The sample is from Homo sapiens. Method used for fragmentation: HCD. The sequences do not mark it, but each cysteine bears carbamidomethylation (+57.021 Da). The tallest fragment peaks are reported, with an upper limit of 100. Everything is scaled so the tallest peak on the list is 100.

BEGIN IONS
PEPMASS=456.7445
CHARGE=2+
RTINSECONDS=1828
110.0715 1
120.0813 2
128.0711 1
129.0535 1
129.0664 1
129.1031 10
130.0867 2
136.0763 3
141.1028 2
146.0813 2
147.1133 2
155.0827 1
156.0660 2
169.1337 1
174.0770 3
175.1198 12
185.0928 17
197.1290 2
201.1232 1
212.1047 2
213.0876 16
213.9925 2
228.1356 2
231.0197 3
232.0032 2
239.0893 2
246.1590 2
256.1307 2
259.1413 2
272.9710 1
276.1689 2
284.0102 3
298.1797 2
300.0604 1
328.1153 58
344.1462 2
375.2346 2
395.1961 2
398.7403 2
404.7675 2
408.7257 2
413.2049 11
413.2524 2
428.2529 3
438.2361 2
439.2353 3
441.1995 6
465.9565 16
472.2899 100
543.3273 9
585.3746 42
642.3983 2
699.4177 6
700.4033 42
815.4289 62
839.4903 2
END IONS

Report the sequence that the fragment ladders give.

The precursor is at m/z 456.7445, its charge is 2+, and its neutral mass is 911.474 Da.

We read the y series from the C-terminus, starting from water plus a proton (19.018):
y1 175.1198: +156.1020 = R
y2 276.1689: +101.0491 = T
y3 375.2346: +99.0657 = V
y4 472.2899: +97.0553 = P
y5 585.3746: +113.0847 = L/I
y6 700.4033: +115.0287 = D
y7 815.4289: +115.0256 = D
Between the last y ion and the whole peptide (MH+): 97.05 = P

The b series is read from the N-terminus and starts from a proton (1.007):
b2 213.0876: +212.0803 = possibly D + P (order not shown)
b3 328.1153: +115.0277 = D
b4 441.1995: +113.0842 = L/I

Answer: the peptide is PDDLPVTR, with calculated mass 911.471 Da. The masses do not tell L from I, so that choice is not read from the ladders.

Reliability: almost certain
Annotated peaks: y(1) = 175.12, y(2) = 276.17, y(3) = 375.23, y(4) = 472.29, y(5) = 585.37, y(6) = 700.40, y(7) = 815.43, b(2) = 213.09, b(3) = 328.12, b(4) = 441.20, y(2)-NH3 = 259.14, y(4)-NH3++ = 228.14, a(2) = 185.09, a(4) = 413.20, internal PV-CO = 169.13, internal PV = 197.13, internal VT = 201.12, internal PVT = 298.18, internal DDL = 344.15